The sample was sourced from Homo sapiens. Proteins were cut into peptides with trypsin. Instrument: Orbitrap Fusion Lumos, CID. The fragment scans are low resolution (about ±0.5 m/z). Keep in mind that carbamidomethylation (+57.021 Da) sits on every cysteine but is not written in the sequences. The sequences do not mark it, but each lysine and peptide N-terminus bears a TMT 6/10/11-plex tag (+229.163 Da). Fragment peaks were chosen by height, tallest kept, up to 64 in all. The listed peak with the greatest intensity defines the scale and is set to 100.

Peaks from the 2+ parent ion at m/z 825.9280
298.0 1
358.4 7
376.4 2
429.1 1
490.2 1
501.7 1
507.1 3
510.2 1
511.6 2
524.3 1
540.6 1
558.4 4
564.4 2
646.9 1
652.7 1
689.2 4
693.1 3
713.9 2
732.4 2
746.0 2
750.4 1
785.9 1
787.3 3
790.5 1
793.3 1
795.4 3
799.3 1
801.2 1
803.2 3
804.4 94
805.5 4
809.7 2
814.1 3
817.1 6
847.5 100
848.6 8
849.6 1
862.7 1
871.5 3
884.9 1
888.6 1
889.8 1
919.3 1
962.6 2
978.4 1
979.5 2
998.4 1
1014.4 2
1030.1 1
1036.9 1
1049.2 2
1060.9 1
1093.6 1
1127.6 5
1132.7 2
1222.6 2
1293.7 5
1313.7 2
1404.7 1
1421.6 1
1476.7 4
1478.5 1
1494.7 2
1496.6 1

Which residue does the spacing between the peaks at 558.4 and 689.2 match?
The separation is 130.8, consistent with methionine (M) at residue mass 131.0.

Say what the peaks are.
847.5 is y6; 1222.6 is y9; 1293.7 is y10; 358.4 is b1; 558.4 is b3; 689.2 is b4; 804.4 is b5; 1014.4 is b7; 1127.6 is b8; 1476.7 is b10; 787.3 is b5-NH3; 817.1 is precursor-H2O²⁺; 805.5 is b5 iso1; 848.6 is y6 iso1

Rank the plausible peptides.
QAEMDPILWYR
Conf.: 99%

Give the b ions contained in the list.
b1, b3, b4, b5, b7, b8 and b10.

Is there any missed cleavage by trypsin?
Missed sites: 0.

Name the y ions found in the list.
y6, y9 and y10.